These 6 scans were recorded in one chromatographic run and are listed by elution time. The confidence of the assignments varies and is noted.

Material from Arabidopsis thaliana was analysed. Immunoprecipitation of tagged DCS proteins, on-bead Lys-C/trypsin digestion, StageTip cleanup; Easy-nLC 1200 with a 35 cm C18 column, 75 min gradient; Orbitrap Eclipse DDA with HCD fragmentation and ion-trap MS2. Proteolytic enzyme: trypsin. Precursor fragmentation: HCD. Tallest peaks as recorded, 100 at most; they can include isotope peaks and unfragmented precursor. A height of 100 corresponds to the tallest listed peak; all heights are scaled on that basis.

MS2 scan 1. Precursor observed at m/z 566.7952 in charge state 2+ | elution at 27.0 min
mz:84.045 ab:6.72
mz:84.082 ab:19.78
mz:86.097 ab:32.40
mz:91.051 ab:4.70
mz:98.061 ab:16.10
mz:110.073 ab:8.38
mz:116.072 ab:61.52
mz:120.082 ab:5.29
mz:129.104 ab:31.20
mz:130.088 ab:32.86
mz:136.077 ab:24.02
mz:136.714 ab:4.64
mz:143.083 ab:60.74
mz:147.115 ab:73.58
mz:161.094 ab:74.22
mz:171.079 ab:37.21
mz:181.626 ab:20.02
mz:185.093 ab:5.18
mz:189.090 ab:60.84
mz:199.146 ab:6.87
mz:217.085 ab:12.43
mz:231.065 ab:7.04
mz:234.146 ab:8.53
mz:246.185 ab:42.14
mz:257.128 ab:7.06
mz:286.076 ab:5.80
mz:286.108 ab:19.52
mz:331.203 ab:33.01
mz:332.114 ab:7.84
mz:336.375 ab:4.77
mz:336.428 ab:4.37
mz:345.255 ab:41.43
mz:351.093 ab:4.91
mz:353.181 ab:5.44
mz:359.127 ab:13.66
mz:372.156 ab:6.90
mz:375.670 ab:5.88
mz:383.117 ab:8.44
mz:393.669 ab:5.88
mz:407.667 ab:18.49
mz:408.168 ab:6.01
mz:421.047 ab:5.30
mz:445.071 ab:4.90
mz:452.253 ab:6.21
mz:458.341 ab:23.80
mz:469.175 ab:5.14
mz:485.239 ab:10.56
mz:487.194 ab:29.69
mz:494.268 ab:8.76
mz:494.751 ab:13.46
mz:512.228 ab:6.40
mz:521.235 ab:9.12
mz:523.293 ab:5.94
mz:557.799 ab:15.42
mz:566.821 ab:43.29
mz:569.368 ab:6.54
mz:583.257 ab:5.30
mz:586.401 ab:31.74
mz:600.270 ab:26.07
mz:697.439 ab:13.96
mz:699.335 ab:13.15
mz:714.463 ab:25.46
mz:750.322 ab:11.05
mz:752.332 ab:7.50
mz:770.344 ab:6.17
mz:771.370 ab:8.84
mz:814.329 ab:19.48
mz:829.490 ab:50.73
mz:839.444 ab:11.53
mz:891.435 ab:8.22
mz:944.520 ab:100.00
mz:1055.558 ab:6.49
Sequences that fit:
1. STDDQQIVVK, 0.99
What each peak is:
147.12,y1
246.19,y2
345.26,y3
458.34,y4
586.40,y5
714.46,y6
829.49,y7
944.52,y8
523.29,y9++
189.09,b2
129.10,y1-H2O
130.09,y1-NH3
569.37,y5-NH3
697.44,y6-NH3
171.08,b2-H2O
286.11,b3-H2O
770.34,b7-H2O
161.09,a2
557.80,parent-H2O++
199.15,internal VV
217.09,internal TD
231.07,internal DD
257.13,internal QQ
332.11,internal TDD
359.13,internal DDQ
372.16,internal DQQ
84.05,Imm-Q-NH3
84.08,Imm-K-NH3
86.10,Imm-L/I

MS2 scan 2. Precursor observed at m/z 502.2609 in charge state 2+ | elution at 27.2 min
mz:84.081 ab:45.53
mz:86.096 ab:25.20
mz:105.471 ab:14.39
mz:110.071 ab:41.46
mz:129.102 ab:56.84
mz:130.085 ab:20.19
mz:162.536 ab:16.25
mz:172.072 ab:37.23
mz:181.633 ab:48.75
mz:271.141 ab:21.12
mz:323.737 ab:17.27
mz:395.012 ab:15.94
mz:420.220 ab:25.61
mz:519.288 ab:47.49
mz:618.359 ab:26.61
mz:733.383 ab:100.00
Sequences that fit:
1. NGVDVVSGTR, 0.99
What each peak is:
420.22,y4
519.29,y5
618.36,y6
733.38,y7
172.07,b2
271.14,b3

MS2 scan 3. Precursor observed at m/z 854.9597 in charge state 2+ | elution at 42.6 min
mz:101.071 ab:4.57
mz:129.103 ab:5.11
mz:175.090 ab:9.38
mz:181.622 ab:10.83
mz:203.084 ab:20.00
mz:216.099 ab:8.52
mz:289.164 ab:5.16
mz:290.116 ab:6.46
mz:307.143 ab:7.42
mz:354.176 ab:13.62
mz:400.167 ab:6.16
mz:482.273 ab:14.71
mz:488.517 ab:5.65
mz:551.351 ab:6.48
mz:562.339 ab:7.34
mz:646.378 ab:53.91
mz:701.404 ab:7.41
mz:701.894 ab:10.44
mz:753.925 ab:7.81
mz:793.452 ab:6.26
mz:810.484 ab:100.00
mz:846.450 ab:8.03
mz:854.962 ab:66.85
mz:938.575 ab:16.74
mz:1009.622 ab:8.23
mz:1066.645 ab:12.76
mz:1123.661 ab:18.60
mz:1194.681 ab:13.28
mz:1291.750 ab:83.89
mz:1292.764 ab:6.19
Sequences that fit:
1. MASQPAGGAKPPTVQIR, 0.99
What each peak is:
810.48,y7
938.58,y8
1009.62,y9
1066.65,y10
1123.66,y11
562.34,y11++
1194.68,y12
1291.75,y13
646.38,y13++
753.93,y15++
203.08,b2
290.12,b3
793.45,y7-NH3
701.40,y14-H2O++
701.89,y14-NH3++
400.17,b4-H2O
175.09,a2
846.45,parent-NH3++
854.96,parent++
216.10,internal SQ
354.18,internal QPAG
482.27,internal PAGGAK
101.07,Imm-Q
1292.76,y13 13C

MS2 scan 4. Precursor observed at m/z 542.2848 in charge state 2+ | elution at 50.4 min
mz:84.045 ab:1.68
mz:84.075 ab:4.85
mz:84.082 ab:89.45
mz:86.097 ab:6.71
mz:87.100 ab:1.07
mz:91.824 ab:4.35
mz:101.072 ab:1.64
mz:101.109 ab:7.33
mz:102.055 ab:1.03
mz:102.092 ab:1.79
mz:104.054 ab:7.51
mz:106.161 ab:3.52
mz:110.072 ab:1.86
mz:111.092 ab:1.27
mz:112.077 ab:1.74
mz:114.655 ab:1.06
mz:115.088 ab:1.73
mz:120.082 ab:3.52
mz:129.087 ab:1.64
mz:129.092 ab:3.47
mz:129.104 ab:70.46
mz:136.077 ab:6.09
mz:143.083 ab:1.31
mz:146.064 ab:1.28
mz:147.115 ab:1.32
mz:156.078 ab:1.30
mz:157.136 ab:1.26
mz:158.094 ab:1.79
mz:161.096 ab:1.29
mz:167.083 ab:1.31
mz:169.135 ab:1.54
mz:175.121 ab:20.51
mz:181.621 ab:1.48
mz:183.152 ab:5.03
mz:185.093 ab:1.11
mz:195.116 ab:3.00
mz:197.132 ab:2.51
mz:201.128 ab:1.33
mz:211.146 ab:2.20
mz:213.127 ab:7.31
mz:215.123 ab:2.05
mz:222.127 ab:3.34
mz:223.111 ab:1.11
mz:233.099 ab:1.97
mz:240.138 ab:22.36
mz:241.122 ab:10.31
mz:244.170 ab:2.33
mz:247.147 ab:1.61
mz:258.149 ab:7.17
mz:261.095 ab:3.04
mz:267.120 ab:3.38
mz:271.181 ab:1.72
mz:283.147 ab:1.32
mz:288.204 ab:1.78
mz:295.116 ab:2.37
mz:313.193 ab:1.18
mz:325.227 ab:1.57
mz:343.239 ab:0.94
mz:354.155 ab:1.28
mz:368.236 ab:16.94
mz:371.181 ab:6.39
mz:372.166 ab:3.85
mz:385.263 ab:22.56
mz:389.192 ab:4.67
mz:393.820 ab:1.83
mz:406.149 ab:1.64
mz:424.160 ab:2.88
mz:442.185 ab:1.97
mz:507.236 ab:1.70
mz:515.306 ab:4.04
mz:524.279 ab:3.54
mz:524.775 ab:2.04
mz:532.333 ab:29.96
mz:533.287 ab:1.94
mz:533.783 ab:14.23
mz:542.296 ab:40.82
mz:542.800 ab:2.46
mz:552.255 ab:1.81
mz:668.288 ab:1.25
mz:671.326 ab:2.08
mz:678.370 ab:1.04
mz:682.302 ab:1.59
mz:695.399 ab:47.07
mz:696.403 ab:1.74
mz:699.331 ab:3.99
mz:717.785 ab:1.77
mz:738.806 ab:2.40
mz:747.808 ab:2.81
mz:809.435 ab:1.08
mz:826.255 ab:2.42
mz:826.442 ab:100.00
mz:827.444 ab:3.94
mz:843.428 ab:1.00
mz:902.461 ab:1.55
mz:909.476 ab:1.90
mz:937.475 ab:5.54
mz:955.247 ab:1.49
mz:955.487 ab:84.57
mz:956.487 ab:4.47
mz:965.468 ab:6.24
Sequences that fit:
1. KEMYFPIR, 0.99
What each peak is:
175.12,y1
288.20,y2
385.26,y3
532.33,y4
695.40,y5
826.44,y6
955.49,y7
258.15,b2
389.19,b3
552.26,b4
699.33,b5
909.48,b7
158.09,y1-NH3
271.18,y2-NH3
368.24,y3-NH3
515.31,y4-NH3
678.37,y5-NH3
937.48,y7-H2O
240.14,b2-H2O
241.12,b2-NH3
371.18,b3-H2O
372.17,b3-NH3
682.30,b5-NH3
101.11,a1
533.29,parent-H2O++
533.78,parent-NH3++
542.30,parent++
183.15,internal PI-CO
211.15,internal PI
233.10,internal EM-CO
261.10,internal EM
267.12,internal MY-CO
295.12,internal MY
406.15,internal EMY-H2O
424.16,internal EMY
442.19,internal MYF
84.05,Imm-E-H2O
84.08,Imm-K-NH3
86.10,Imm-L/I
102.06,Imm-E
104.05,Imm-M
120.08,Imm-F
136.08,Imm-Y
87.10,Imm-L/I 13C
542.80,parent++ 13C
696.40,y5 13C
827.44,y6 13C
956.49,y7 13C

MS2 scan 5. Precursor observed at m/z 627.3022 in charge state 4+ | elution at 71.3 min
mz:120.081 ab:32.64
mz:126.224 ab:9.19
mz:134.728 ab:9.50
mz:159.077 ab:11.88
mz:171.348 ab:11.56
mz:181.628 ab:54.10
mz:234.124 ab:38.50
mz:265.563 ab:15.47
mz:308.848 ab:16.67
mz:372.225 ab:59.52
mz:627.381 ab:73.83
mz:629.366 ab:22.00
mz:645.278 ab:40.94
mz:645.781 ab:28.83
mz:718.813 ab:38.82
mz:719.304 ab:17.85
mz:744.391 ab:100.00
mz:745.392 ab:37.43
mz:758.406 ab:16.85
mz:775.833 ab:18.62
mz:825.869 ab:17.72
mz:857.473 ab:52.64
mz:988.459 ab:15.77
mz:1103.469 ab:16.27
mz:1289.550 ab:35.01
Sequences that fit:
1. KNSVSLDIVNFGEDDDEEKPQK, 0.90
What each peak is:
372.23,y3
758.41,y6
988.46,y8
1289.55,y11
645.28,y11++
718.81,y12++
775.83,y13++
629.37,b6
744.39,b7
857.47,b8
120.08,Imm-F
645.78,y11++ 13C
745.39,b7 13C

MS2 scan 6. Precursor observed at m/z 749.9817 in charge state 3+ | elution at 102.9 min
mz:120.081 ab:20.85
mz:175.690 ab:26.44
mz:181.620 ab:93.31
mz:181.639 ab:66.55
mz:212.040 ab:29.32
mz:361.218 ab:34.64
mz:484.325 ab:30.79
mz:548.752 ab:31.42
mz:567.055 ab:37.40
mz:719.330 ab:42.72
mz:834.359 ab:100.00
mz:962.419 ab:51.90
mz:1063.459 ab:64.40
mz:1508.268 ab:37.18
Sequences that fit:
1. TDVM(+15.99)SMFEDLTQDDQDSVR, 0.55
2. TDVMSM(+15.99)FEDLTQDDQDSVR, 0.35
What each peak is (first sequence):
361.22,y3
719.33,y6
834.36,y7
962.42,y8
1063.46,y9
120.08,Imm-F